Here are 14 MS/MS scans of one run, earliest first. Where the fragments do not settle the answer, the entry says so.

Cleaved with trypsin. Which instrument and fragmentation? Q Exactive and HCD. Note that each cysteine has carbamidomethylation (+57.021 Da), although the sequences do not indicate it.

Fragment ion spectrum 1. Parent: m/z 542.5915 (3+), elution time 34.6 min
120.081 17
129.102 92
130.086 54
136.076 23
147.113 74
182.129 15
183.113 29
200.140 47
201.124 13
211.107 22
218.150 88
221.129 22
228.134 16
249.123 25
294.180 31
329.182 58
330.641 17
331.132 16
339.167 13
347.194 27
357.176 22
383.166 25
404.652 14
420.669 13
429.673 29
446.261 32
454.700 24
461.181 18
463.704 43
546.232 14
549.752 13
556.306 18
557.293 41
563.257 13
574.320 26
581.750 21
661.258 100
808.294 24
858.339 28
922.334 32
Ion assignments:
mz,ion
129.10,y1-H2O
130.09,y1-NH3
136.08,Y immonium
147.11,y1
200.14,y2-H2O
201.12,y2-NH3
218.15,y2
228.13,internal NI
329.18,y3-H2O
330.64,b5-H2O^2
331.13,b5-NH3^2
339.17,internal QVE-H2O
347.19,y3
357.18,internal QVE
383.17,b3-NH3
404.65,b6-NH3^2
446.26,y4
461.18,b7-H2O^2
546.23,b4-NH3
556.31,y5-H2O
557.29,y5-NH3
563.26,b4
574.32,y5
581.75,b9-H2O^2
661.26,b5-NH3
808.29,b6-NH3
922.33,b7-NH3
Top candidate: QN(deam)RYDM(ox)NIQVEAK (confidence 98%)
Chemical formula: C67H108N20O25S
Monoisotopic mass: 1624.7515 Da
Mass error: +0.7 ppm
Backbone bonds with an ion: 6 of 12

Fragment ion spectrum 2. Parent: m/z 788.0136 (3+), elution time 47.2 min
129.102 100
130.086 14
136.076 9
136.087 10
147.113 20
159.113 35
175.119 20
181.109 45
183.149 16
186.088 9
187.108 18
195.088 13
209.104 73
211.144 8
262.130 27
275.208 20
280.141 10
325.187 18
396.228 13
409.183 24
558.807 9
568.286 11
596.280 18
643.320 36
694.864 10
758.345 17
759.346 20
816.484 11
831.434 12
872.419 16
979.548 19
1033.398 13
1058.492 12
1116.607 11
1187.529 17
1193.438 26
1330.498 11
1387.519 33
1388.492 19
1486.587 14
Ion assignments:
mz,ion
136.08,Y immonium
175.12,y1
181.11,a2
183.15,internal PI-CO
186.09,internal NA
195.09,internal GH
209.10,b2
211.14,internal PI
262.13,b3-H2O
280.14,b3
325.19,internal PIN
396.23,internal PINA
409.18,b4
643.32,y5
758.35,y6
759.35,y6 isotope
1033.40,y8
1193.44,y9
1330.50,y10
1387.52,y11
1486.59,y12
Top candidate: HAAEPINAAVGHCCDDSYAFR selected as M+1 (confidence 98%)
Chemical formula: C99H145N31O33S2
Monoisotopic mass: 2360.0062 Da
Backbone bonds with an ion: 11 of 20

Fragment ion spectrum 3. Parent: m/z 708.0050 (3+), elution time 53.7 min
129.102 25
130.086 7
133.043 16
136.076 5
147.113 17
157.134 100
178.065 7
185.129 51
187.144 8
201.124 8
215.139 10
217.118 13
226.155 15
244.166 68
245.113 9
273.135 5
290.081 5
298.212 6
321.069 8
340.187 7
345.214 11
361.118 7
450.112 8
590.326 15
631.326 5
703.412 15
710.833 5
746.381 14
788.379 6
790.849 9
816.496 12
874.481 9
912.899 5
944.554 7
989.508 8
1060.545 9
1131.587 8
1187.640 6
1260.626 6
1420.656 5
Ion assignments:
mz,ion
129.10,y1-H2O
130.09,y1-NH3
133.04,C(cam) immonium
147.11,y1
157.13,a2
185.13,b2
187.14,internal LT-CO
215.14,internal LT
217.12,internal TE(me)-CO
226.16,y2-H2O
244.17,y2
245.11,internal TE(me)
290.08,internal CE
298.21,b3
321.07,internal CC
345.21,y3
361.12,internal CEA
450.11,internal CCE
710.83,y13^2
746.38,y7
790.85,y14^2
874.48,y8
912.90,y16^2
989.51,y9
1060.55,y10
1131.59,y11
1260.63,y12
1420.66,y13
Top candidate: AILTE(me)CCEAADKGACLTPK (confidence 90%)
Chemical formula: C87H148N24O31S3
Monoisotopic mass: 2120.9904 Da
Mass error: +1.3 ppm
Backbone bonds with an ion: 13 of 18

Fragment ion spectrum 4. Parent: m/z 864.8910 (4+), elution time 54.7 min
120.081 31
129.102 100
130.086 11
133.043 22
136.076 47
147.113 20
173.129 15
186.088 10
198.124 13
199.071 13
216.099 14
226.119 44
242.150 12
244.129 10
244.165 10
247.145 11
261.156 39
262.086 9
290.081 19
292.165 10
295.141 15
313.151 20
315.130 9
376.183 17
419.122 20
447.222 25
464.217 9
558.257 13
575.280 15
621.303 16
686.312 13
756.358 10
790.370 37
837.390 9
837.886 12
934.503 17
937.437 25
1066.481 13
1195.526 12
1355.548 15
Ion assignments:
mz,ion
120.08,F immonium
129.10,y1-H2O
130.09,y1-NH3
133.04,C(cam) immonium
136.08,Y immonium
147.11,y1
198.12,internal PQ-CO
216.10,internal QS
226.12,internal PQ
242.15,internal LQ
244.13,y2-NH3
261.16,y2
262.09,internal CE-CO
290.08,internal CE
292.17,b2
295.14,internal PQS-H2O
313.15,internal PQS
315.13,internal QAD
376.18,y3
419.12,internal CEE
447.22,y4
558.26,y5-NH3
575.28,y5
686.31,y6-NH3
790.37,y7
837.39,b13^2
837.89,b13^2 isotope
937.44,y8
1066.48,y9
1195.53,y10
1355.55,y11
Top candidate: KYLQYGSMCHNKYPQSICEEFSQQADNK selected as M+3 (confidence 85%); else another sequence or form (confidence 15%)
Chemical formula: C148H221N41O49S3
Monoisotopic mass: 3452.5224 Da
Backbone bonds with an ion: 12 of 27

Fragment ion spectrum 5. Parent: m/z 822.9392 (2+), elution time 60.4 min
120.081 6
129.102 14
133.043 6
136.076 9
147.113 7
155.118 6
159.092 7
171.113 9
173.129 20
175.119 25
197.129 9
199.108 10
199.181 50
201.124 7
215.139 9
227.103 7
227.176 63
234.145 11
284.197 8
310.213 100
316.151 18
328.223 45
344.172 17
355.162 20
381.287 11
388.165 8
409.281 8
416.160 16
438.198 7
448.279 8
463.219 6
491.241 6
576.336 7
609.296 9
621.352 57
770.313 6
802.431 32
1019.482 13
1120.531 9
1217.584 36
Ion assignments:
mz,ion
129.10,y1-H2O
133.04,C(cam) immonium
147.11,y1
171.11,internal PT-CO
173.13,internal TV-CO
197.13,internal VP
199.11,internal PT
199.18,a2
201.12,internal TV
215.14,internal LT
227.10,internal PE
227.18,b2
234.15,y2
310.21,b3-H2O
328.22,b3
355.16,internal PEQ
409.28,b4-H2O
416.16,internal PTGC
448.28,y4
576.34,y5
609.30,y11^2
802.43,y7
1019.48,y9
1120.53,y10
1217.58,y11
Top candidate: LLTVPTGCPEQTLSK selected as M+1 (confidence 99%)
Chemical formula: C71H122N18O24S
Monoisotopic mass: 1642.8600 Da
Backbone bonds with an ion: 10 of 14

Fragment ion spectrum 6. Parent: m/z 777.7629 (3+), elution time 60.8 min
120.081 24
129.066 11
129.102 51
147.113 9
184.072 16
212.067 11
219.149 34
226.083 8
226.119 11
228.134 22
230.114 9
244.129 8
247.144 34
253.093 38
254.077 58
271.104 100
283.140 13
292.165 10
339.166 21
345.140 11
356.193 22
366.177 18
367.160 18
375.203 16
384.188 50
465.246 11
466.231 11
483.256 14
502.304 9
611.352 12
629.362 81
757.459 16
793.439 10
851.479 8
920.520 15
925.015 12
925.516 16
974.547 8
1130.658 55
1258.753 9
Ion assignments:
mz,ion
120.08,F immonium
129.07,a1
129.10,y1-H2O
147.11,y1
219.15,internal VF-CO
228.13,internal NL
230.11,internal QT
244.13,internal DK
247.14,internal VF
253.09,b2-H2O
254.08,b2-NH3
271.10,b2
283.14,internal PGQ
292.17,internal YK
345.14,internal QTD
356.19,a3
366.18,b3-H2O
367.16,b3-NH3
375.20,internal FVQ
384.19,b3
465.25,b4-H2O
466.23,b4-NH3
483.26,b4
502.30,internal KPIY
611.35,y6-H2O
629.36,y6
757.46,y7
793.44,y14-NH3^2
851.48,y15^2
920.52,y8
925.02,y16^2
925.52,y16^2 isotope
974.55,y17^2
1130.66,y10
1258.75,y11
Top candidate: (ac)-NNLVFVQTDKPIYKPGQTVK (confidence 45%); else another sequence or form (confidence 55%)

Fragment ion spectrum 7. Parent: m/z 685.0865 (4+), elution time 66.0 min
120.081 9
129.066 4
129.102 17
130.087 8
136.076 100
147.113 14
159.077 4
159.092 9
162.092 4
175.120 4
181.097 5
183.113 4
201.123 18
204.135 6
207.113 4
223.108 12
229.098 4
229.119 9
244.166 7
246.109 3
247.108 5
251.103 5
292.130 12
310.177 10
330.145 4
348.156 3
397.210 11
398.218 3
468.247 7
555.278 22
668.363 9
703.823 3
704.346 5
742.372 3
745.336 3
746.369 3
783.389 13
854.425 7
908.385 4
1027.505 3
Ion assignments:
mz,ion
129.07,b2
129.10,y1-H2O
130.09,y1-NH3
136.08,Y immonium
147.11,y1
159.08,internal SA
183.11,internal IS-H2O
201.12,internal IS
223.11,internal SY-CO
229.12,internal DL
246.11,internal SAS
251.10,internal SY
292.13,b3
310.18,y2
397.21,y3
468.25,y4
555.28,y5
668.36,y6
703.82,b12^2
783.39,y7
854.43,y8
Top candidate: GAYQNDEIKHSYIISYADLSASYK selected as M+1 (confidence 90%)
Chemical formula: C123H182N30O41
Monoisotopic mass: 2735.3079 Da
Backbone bonds with an ion: 11 of 23

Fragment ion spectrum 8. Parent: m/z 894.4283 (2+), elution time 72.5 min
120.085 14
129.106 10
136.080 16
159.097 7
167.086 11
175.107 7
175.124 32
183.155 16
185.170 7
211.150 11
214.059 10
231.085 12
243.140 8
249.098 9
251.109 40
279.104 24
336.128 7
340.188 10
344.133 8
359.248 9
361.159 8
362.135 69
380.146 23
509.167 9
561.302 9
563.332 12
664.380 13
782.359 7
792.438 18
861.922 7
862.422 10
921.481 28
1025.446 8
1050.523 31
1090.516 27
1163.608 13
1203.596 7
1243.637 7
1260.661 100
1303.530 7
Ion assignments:
mz,ion
340.19,internal PLE
362.14,b3-H2O
380.15,b3
509.17,b4-H2O
563.33,y5
664.38,y6
792.44,y7
861.92,prec-CH4SO^2
862.42,prec-CH4SO^2 isotope
921.48,y8
1050.52,y9
1163.61,y10
1243.64,y11-NH3
1260.66,y11
Top candidate: N(deam)YTM(ox)PLEEQTGFAIR selected as M+1 (confidence 90%)
Chemical formula: C78H119N19O27S
Monoisotopic mass: 1785.8244 Da
Backbone bonds with an ion: 8 of 14

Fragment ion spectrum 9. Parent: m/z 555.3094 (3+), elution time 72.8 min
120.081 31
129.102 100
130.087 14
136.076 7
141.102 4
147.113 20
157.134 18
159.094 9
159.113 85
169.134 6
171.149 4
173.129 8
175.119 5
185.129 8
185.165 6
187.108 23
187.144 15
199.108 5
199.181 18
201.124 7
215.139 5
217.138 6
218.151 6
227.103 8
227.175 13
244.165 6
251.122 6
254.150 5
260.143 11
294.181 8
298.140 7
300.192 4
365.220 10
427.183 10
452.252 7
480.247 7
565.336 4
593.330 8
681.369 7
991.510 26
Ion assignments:
mz,ion
120.08,F immonium
129.10,y1-H2O
130.09,y1-NH3
147.11,y1
159.11,a2
173.13,internal LS-CO
187.11,b2
199.11,internal PE-CO
199.18,internal LL-CO
201.12,internal LS
227.10,internal PE
227.18,internal LL
260.14,internal MK
294.18,y2
298.14,internal PEA
300.19,b3
365.22,y3
427.18,internal PEAE
452.25,y4
565.34,y5
991.51,y9
Top candidate: SVLLMKPEAELSAFK selected as M+1 (confidence 99%)
Chemical formula: C76H127N17O22S
Monoisotopic mass: 1661.9062 Da
Backbone bonds with an ion: 8 of 14

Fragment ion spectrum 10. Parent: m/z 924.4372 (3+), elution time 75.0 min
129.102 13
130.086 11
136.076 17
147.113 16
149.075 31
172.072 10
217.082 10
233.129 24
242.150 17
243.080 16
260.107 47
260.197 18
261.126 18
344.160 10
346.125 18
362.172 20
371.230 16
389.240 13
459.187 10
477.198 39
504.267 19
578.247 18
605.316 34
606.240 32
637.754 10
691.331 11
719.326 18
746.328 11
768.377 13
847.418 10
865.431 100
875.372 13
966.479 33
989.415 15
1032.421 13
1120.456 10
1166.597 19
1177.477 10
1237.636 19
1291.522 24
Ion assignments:
mz,ion
129.10,y1-H2O
130.09,y1-NH3
136.08,Y immonium
147.11,y1
172.07,internal GN
217.08,internal TD
233.13,internal PY-CO
242.15,internal LQ
243.08,b2-NH3
260.11,b2
260.20,y2
261.13,internal PY
344.16,internal TPY-H2O
346.13,internal TDE
362.17,internal TPY
371.23,y3-H2O
389.24,y3
477.20,internal PYTD
504.27,y4
605.32,y5
606.24,internal PYTDE
637.75,b11-NH3^2
719.33,internal PYTDEL
746.33,b6
768.38,y6
847.42,y7-H2O
865.43,y7
875.37,b7
966.48,y8
989.42,b8
1120.46,b9
1166.60,y10
1177.48,b10
1237.64,y11
1291.52,b11
Top candidate: MQTTFHENMGNLQASLTPYTDELK selected as M+2 (confidence 99%)
Chemical formula: C119H185N31O41S2
Monoisotopic mass: 2768.2786 Da
Backbone bonds with an ion: 17 of 23

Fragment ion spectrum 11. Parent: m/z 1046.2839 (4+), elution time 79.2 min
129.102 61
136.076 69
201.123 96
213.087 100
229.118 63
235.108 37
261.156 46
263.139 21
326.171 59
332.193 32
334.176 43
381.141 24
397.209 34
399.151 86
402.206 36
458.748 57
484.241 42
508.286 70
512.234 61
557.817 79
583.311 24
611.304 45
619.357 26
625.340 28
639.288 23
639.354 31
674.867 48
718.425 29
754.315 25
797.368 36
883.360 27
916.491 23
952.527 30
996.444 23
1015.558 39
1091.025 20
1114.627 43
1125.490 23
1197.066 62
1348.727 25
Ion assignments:
mz,ion
129.10,y1-H2O
136.08,Y immonium
201.12,a2
229.12,b2
261.16,y2
326.17,b3
332.19,y3
334.18,internal VYA
397.21,internal PDIA
399.15,internal PDGE
512.23,internal PDGEI
611.30,internal PDGEIV
619.36,internal PTAHLV
639.29,y5
754.32,y6
883.36,y7
996.44,y8
1091.03,y19^2
1125.49,y9
1197.07,y21^2
Top candidate: VEPDIAPTAHLVVYAVLPDGEIVADTEKLEIEDCFANK selected as M+1 (confidence 90%)
Chemical formula: C187H294N44O62S
Monoisotopic mass: 4180.0926 Da
Backbone bonds with an ion: 11 of 37

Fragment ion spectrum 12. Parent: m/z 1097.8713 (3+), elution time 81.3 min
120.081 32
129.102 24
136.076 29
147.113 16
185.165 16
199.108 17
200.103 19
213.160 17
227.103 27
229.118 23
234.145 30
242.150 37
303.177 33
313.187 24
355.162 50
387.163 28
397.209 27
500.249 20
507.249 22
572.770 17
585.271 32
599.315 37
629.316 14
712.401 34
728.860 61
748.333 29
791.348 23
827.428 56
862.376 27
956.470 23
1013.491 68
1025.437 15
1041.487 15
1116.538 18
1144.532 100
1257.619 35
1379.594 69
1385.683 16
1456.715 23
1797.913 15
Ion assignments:
mz,ion
129.10,y1-H2O
136.08,Y immonium
147.11,y1
185.17,internal IV-CO
199.11,y3^2
200.10,internal QA
213.16,internal IV
227.10,internal PE
229.12,internal DI
234.15,y2
242.15,internal LQ
313.19,internal LQA
355.16,internal PEQ
387.16,b3
397.21,y3
500.25,b4
507.25,b9^2
572.77,b10^2
585.27,y5
599.32,b5
629.32,b11^2
712.40,b6
728.86,b13^2
748.33,y6
827.43,b7
862.38,y7
956.47,b8
1013.49,b9
1025.44,y8
1116.54,a10
1144.53,b10
1257.62,b11
1379.59,y11
1385.68,b12
1456.72,b13
1797.91,b16
Top candidate: RDDIVLDEGMLQALVELPEQYNYGMYSK selected as M+2 (confidence 99%)
Chemical formula: C145H225N35O48S2
Monoisotopic mass: 3288.5683 Da
Backbone bonds with an ion: 20 of 27

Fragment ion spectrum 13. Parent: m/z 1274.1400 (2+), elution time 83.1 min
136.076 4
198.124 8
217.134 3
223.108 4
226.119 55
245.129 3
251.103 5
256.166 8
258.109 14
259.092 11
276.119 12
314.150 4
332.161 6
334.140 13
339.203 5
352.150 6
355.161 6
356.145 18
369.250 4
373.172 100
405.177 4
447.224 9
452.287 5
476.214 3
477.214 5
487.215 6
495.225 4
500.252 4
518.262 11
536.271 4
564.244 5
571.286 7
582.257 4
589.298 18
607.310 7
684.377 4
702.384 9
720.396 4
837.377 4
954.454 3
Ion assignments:
mz,ion
136.08,Y immonium
198.12,internal PQ-CO
217.13,internal PF-CO
223.11,a2
226.12,internal PQ
245.13,internal PF
251.10,b2
256.17,internal IAA
258.11,y2-H2O
259.09,y2-NH3
276.12,y2
314.15,internal SPF-H2O
332.16,internal SPF
334.14,b3-H2O
352.15,b3
355.16,y3-H2O
356.15,y3-NH3
369.25,internal IAAL
373.17,y3
447.22,b4-H2O
487.22,y4
495.23,internal PFSY
518.26,b5-H2O
536.27,b5
582.26,internal PFSYS
589.30,b6-H2O
607.31,b6
702.38,b7-H2O
720.40,b7
Top candidate: SYTIAALLSPFSYSTTAVVSNPQE selected as M+1 (confidence 90%)
Chemical formula: C115H176N26O39
Monoisotopic mass: 2545.2588 Da
Backbone bonds with an ion: 8 of 23

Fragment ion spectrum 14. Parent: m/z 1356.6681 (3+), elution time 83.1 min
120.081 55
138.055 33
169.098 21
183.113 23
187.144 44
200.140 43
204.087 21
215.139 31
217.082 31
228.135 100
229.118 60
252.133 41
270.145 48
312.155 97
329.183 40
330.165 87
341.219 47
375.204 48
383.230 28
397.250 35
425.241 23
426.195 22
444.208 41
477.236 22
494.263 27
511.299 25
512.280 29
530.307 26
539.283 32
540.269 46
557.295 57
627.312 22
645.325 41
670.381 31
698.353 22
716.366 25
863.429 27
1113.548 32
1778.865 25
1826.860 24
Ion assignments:
mz,ion
120.08,F immonium
169.10,internal PA
187.14,internal TI-CO
200.14,internal IN-CO
215.14,internal TI
217.08,internal DT
228.14,internal IN
229.12,b2
252.13,internal PAT-H2O
270.15,internal PAT
312.16,b3-H2O
329.18,internal TIN
330.17,b3
341.22,internal INL
375.20,internal NLF
383.23,internal PATL
397.25,y3
425.24,b4-H2O
444.21,internal DTIN
477.24,internal TLFD
494.26,y4-NH3
511.30,y4
539.28,b5-H2O
540.27,b5-NH3
557.30,b5
645.33,internal PATLFD
670.38,b6
1113.55,y9
1826.86,y15
Top candidate: IDTINLFPATLFDAFM(ox)VAQNPGEWMLSCQNLNHLK selected as M+3 (confidence 45%); else IDTINLFPATLFDAFMVAQNPGEWM(ox)LSCQNLNHLK selected as M+3 (confidence 10%); else another sequence or form (confidence 45%)
Positional isomers that this scan does not fully resolve.